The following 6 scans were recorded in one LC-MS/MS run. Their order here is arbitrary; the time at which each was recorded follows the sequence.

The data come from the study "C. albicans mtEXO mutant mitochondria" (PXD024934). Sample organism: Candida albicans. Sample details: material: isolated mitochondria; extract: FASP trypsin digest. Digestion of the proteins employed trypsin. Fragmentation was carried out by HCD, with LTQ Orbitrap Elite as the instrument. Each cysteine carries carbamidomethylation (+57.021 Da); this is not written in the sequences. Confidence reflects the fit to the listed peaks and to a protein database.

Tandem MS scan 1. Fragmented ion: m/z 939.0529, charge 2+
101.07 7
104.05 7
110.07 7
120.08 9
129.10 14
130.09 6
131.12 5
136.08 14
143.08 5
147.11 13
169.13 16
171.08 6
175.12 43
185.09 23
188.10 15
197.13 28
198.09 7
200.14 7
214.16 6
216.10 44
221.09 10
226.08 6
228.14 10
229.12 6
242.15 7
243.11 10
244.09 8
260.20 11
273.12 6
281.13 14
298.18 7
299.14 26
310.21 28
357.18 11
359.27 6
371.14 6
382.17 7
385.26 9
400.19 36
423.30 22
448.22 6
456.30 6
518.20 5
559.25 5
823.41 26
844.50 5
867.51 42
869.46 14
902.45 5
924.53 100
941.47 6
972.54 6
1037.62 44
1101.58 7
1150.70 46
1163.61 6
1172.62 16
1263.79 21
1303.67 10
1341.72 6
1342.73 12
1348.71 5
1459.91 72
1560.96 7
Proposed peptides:
1. NTTTPVILIGPGTGVAPLR - confident
Fragment matches: 924.53 -> y10; 1459.91 -> y15; 1150.70 -> y12; 1037.62 -> y11; 216.10 -> b2; 175.12 -> y1; 867.51 -> y9; 400.19 -> b4-H2O; 310.21 -> internal PVI; 197.13 -> internal PV; 299.14 -> b3-H2O; 423.30 -> internal PVIL; 1263.79 -> y13; 169.13 -> internal PV-CO; 188.10 -> a2; 228.14 -> internal GVA; 385.26 -> y3; 298.18 -> internal TPV; 198.09 -> b2-H2O; 1560.96 -> y16; 456.30 -> y4
Likely interfering peptide: YGLNQMAEEQENLVLK (2+, m/z 939.97): 147.11 -> y1; 221.09 -> b2; 260.20 -> y2; 359.27 -> y3; 448.22 -> b4; 972.54 -> y8; 1101.58 -> y9; 1172.62 -> y10; 1303.67 -> y11
tR = 114.4 min

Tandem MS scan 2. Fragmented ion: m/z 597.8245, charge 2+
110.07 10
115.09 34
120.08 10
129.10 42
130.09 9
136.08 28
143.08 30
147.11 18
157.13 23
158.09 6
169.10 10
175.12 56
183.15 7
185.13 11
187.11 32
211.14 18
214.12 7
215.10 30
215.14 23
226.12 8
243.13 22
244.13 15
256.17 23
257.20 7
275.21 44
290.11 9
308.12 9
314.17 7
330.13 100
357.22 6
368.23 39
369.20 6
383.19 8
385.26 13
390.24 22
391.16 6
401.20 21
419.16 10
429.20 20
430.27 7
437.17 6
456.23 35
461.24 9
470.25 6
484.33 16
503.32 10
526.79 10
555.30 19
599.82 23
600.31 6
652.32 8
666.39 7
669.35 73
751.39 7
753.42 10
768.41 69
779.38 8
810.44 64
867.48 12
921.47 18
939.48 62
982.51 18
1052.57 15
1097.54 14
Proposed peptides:
1. AAIEGSYIDKK - confident
Fragment matches: 810.44 -> y7; 939.48 -> y8; 275.21 -> y2; 129.10 -> y1-H2O; 115.09 -> a2; 143.08 -> b2; 136.08 -> imm(Y); 256.17 -> b3; 390.24 -> y3; 921.47 -> y8-H2O; 147.11 -> y1; 1052.57 -> y9; 753.42 -> y6; 526.79 -> y9^2+; 503.32 -> y4; 130.09 -> y1-NH3; 308.12 -> internal GSY; 461.24 -> y8-H2O^2+; 290.11 -> internal GSY-H2O; 257.20 -> y2-H2O; 314.17 -> internal AIE; 666.39 -> y5; 357.22 -> internal IDK; 437.17 -> internal EGSY; 470.25 -> y8^2+
Likely interfering peptide: VDDVVNVSGHR (2+, m/z 598.81): 175.12 -> y1; 215.10 -> b2; 330.13 -> b3; 369.20 -> y3; 429.20 -> b4; 456.23 -> y4; 555.30 -> y5; 669.35 -> y6; 768.41 -> y7; 867.48 -> y8; 982.51 -> y9; 1097.54 -> y10
tR = 31.8 min

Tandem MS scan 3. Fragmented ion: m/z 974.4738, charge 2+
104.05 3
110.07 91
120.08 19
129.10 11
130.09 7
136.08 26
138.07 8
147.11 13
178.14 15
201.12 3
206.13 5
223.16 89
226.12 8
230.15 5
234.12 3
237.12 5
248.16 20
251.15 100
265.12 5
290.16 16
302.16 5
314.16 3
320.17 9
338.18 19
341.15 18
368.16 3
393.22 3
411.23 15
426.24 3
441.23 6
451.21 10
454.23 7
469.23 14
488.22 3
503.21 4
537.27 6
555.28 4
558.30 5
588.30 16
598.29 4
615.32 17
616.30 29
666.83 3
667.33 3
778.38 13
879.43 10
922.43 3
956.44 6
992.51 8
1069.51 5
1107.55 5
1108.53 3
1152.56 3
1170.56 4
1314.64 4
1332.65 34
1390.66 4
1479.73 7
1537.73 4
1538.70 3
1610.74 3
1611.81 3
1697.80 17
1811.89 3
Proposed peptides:
1. HLSMFPQDLTYGFYTK - confident
Fragment matches: 251.15 -> b2; 110.07 -> imm(H); 223.16 -> a2; 1332.65 -> y11; 616.30 -> b5; 136.08 -> imm(Y); 248.16 -> y2; 120.08 -> imm(F); 338.18 -> b3; 341.15 -> internal PQD; 1697.80 -> y14; 615.32 -> y5; 588.30 -> a5; 411.23 -> y3; 469.23 -> b4; 778.38 -> y6; 147.11 -> y1; 129.10 -> y1-H2O; 879.43 -> y7; 451.21 -> b4-H2O; 320.17 -> b3-H2O; 992.51 -> y8; 226.12 -> internal PQ; 130.09 -> y1-NH3; 1479.73 -> y12; 454.23 -> internal PQDL; 441.23 -> a4; 956.44 -> b8; 265.12 -> internal TY; 1107.55 -> y9; 558.30 -> y4; 237.12 -> internal TY-CO; 230.15 -> y2-H2O; 1390.66 -> b12; 598.29 -> b5-H2O; 1537.73 -> b13; 1314.64 -> y11-H2O; 555.28 -> internal PQDLT; 1170.56 -> b10; 1152.56 -> b10-H2O; 104.05 -> imm(M); 667.33 -> y11^2+ iso1; 368.16 -> internal YGF; 201.12 -> internal LS; 488.22 -> internal FPQD; 666.83 -> y11^2+
tR = 121.4 min

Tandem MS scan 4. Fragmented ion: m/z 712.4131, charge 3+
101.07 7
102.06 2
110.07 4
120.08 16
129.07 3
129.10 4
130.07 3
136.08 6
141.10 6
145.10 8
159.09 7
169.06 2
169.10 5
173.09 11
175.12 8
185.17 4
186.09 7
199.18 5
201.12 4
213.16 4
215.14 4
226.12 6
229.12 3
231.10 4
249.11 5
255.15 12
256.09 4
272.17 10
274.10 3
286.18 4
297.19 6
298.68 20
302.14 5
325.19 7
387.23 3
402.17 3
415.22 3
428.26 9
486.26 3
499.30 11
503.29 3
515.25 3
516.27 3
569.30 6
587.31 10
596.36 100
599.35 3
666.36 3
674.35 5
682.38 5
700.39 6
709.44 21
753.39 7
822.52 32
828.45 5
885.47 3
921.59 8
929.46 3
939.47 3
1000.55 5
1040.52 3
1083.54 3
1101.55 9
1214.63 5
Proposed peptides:
1. TAITEALQGTDLVIIPAGVPR - confident
Fragment matches: 596.36 -> y6; 822.52 -> y8; 709.44 -> y7; 298.68 -> y6^2+; 255.15 -> y2-NH3; 173.09 -> b2; 499.30 -> y5; 272.17 -> y2; 587.31 -> b6; 1101.55 -> b11; 428.26 -> y4; 921.59 -> y9; 145.10 -> a2; 175.12 -> y1; 186.09 -> internal QG; 325.19 -> internal PAGV; 101.07 -> imm(Q); 700.39 -> b7; 569.30 -> b6-H2O; 141.10 -> internal PA-CO; 226.12 -> internal PAG; 682.38 -> b7-H2O; 1214.63 -> b12; 302.14 -> internal TEA; 828.45 -> b8; 169.10 -> internal PA; 201.12 -> internal DL-CO; 286.18 -> b3; 231.10 -> internal TE; 256.09 -> internal GTD-H2O; 185.17 -> internal LV-CO; 213.16 -> internal LV; 215.14 -> internal IT; 402.17 -> internal QGTD; 415.22 -> internal AITE; 229.12 -> internal DL; 274.10 -> internal GTD; 516.27 -> b5; 885.47 -> b9; 129.07 -> internal AG; 1083.54 -> b11-H2O; 102.06 -> imm(E)
tR = 144.7 min

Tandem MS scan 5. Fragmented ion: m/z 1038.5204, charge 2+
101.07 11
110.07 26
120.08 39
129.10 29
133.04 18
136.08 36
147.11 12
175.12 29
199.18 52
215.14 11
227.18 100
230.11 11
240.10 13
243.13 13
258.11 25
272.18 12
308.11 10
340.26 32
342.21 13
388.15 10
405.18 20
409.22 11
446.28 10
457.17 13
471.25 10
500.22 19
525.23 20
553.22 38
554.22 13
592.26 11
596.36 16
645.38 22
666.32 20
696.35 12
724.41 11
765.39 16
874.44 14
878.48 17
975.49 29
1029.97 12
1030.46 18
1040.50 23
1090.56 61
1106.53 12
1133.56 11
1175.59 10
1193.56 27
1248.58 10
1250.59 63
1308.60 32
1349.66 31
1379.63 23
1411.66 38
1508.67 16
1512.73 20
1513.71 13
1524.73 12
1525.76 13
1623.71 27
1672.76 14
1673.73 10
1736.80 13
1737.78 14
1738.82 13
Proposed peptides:
1. IIILDEADSMTNDAQSALR - confident
Fragment matches: 227.18 -> b2; 199.18 -> a2; 340.26 -> b3; 1308.60 -> y12; 975.49 -> y9; 175.12 -> y1; 1193.56 -> y11; 1623.71 -> y15; 1379.63 -> y13; 645.38 -> y6; 1508.67 -> y14; 874.44 -> y8; 342.21 -> internal ILD; 1736.80 -> y16; 1106.53 -> y10; 101.07 -> imm(Q); 471.25 -> internal ILDE; 446.28 -> y4
tR = 130.4 min

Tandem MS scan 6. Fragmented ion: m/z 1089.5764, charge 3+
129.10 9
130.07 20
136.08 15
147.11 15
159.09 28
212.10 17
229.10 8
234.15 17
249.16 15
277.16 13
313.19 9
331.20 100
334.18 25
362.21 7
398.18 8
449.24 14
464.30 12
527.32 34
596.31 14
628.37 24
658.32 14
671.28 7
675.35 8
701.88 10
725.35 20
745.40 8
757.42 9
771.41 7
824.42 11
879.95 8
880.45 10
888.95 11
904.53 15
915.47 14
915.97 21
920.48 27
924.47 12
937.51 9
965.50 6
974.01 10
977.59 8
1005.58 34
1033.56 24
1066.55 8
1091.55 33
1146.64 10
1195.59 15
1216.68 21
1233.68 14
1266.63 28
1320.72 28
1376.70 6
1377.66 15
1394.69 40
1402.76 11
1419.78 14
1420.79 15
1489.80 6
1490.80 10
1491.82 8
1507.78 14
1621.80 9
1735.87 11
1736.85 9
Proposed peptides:
1. RPPLPTLETPNWSADTAVSSILYETPVPSK - confident
Fragment matches: 331.20 -> y3; 527.32 -> y5; 1005.58 -> b9; 159.09 -> imm(W); 1320.72 -> y12; 920.48 -> y8; 628.37 -> y6; 1033.56 -> y9; 1216.68 -> b11; 915.97 -> b17-NH3^2+; 212.10 -> internal PN; 234.15 -> y2; 249.16 -> internal LY-CO; 1420.79 -> y13 iso1; 136.08 -> imm(Y); 147.11 -> y1; 904.53 -> b8; 1233.68 -> y11; 915.47 -> b17-H2O^2+; 1419.78 -> y13; 277.16 -> internal LY; 924.47 -> b17^2+; 464.30 -> b4; 1402.76 -> b12; 888.95 -> b16^2+; 1490.80 -> b13 iso1; 974.01 -> b18^2+; 701.88 -> b12^2+; 880.45 -> b16-NH3^2+; 1146.64 -> y10; 129.10 -> y1-H2O; 757.42 -> y7; 313.19 -> y3-H2O; 879.95 -> b16-H2O^2+; 977.59 -> a9; 745.40 -> b13^2+; 398.18 -> internal PNW; 671.28 -> internal PNWSAD; 965.50 -> b18-NH3^2+; 1489.80 -> b13
tR = 144.6 min